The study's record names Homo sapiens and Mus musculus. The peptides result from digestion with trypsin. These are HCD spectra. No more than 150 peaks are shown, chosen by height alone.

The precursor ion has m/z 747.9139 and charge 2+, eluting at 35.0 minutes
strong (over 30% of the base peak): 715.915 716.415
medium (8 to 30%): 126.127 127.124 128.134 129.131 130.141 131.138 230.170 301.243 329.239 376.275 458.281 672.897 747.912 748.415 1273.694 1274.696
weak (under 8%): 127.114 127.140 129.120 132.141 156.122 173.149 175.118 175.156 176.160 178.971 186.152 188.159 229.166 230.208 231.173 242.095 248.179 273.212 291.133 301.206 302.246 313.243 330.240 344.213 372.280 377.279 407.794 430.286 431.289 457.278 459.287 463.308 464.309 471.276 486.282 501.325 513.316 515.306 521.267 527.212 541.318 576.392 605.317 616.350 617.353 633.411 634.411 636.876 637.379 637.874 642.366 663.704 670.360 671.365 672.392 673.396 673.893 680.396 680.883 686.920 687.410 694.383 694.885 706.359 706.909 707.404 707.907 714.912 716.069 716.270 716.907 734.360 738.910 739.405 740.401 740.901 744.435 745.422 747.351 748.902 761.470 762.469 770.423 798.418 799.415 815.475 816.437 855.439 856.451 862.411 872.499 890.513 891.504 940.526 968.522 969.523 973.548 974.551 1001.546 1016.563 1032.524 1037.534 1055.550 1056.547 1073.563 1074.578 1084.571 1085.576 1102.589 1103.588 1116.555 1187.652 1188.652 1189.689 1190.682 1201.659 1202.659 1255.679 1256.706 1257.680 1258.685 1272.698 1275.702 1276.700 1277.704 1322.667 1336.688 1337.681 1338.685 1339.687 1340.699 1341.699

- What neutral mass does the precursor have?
  From (m/z − 1.00728) × 2 we get 1493.813 Da.

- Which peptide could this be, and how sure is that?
  [+229.1629]-VEM[+15.9949]EQGLSK[+229.1629]
P(correct): 99%

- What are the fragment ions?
  y1 = 376.28, y2 = 463.31, y3 = 576.39, y4 = 633.41, y5 = 761.47, y6 = 890.51, b1 = 329.24, b2 = 458.28, b3 = 605.32, b4 = 734.36, b5 = 862.41, b7 = 1032.52, y6-H2O = 872.50, y7-CH4SO = 973.55, y8-CH4SO = 1102.59, b3-CH4SO = 541.32, b4-CH4SO = 670.36, b5-CH4SO = 798.42, b6-CH4SO = 855.44, b7-CH4SO = 968.52, b8-CH4SO = 1055.55, a1 = 301.24, a2 = 430.29, a4 = 706.36, precursor-CH4SO++ = 715.92, precursor-H2O++ = 738.91, precursor-NH3++ = 739.41, precursor++ = 747.91, tag ion = 230.17, reporter ion = 126.13, reporter ion = 127.12, reporter ion = 127.14, reporter ion = 128.13, reporter ion = 129.13, reporter ion = 130.14, reporter ion = 131.14, reporter ion isotope = 132.14, tag ion isotope = 231.17, a1 isotope = 302.25, b1 isotope = 330.24, y1 isotope = 377.28, a2 isotope = 431.29, b2 isotope = 459.29, y2 isotope = 464.31, y4 isotope = 634.41, b4-CH4SO isotope = 671.37, precursor-CH4SO++ isotope = 716.42, precursor++ isotope = 748.42, y5 isotope = 762.47, b5-CH4SO isotope = 799.42, b7-CH4SO isotope = 969.52, y7-CH4SO isotope = 974.55, b8-CH4SO isotope = 1056.55, y8-CH4SO isotope = 1103.59

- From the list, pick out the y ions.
  y1, y2, y3, y4, y5 and y6.

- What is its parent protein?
  Hexokinase-2 (Hk2, O08528, Mus musculus), residues 493 to 501.

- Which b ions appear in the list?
  b1, b2, b3, b4, b5 and b7.

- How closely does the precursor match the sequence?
  The calculated m/z is 747.9155, so the error is -2.2 ppm.